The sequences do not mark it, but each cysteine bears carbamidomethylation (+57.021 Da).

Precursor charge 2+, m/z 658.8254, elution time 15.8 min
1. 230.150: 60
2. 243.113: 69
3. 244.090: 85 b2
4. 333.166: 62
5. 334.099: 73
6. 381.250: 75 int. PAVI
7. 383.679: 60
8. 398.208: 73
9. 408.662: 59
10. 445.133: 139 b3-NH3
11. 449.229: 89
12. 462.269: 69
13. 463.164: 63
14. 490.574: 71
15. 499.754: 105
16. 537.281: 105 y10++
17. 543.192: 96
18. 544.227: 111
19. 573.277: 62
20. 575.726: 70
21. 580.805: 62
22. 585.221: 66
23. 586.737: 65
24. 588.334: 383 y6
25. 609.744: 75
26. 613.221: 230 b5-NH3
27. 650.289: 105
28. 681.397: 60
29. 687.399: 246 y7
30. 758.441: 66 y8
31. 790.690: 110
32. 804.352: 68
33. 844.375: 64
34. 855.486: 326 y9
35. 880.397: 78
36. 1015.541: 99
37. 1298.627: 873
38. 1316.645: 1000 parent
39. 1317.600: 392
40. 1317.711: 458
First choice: QDW(diox)PAVIAAADK
Probability correct: 40%
Other contenders: other (prob. 60%)

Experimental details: The sample analysed here came from Akkermansia muciniphila ATCC BAA-835. Digest: trypsin. Analysis was carried out on timsTOF Pro.